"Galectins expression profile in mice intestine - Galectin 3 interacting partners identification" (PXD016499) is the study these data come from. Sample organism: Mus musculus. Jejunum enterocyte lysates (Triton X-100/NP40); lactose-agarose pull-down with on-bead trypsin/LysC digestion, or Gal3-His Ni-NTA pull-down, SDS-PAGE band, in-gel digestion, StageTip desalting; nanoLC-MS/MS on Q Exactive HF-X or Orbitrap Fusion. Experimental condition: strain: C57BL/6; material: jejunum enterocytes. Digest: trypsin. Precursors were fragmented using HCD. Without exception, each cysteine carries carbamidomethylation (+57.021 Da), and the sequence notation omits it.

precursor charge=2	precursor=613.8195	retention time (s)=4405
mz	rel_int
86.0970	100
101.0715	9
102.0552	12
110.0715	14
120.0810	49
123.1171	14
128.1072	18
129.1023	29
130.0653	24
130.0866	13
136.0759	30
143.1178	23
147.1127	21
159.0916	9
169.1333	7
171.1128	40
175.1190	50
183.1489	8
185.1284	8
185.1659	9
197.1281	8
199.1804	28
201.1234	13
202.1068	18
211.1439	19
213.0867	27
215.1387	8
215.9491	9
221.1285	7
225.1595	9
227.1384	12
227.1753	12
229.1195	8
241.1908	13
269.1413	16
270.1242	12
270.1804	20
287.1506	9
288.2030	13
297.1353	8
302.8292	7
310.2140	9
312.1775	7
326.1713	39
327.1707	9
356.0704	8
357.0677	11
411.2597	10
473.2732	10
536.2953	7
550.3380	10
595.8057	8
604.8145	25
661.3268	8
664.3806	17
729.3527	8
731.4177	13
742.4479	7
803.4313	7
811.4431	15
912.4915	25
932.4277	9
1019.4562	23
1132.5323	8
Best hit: QWTFNYVLR
Confidence in the match: very high, 99%
PTMs: none
Share of listed intensity explained: 35%
Backbone bonds with an ion: 6 of 8
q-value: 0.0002
Measured neutral mass: 1225.624 Da
Order taken from the database: Q1-W2, Y6-V7
Peak labels: immonium L/I 86.0970, a1 101.0715, immonium F 120.0810, immonium Y 136.0759, immonium W 159.0916, y1 175.1190, a2 287.1506, y2 288.2030, b2-H2O 297.1353, y4 550.3380, prec-H2O++ 604.8145, y5 664.3806, y6 811.4431, y7 912.4915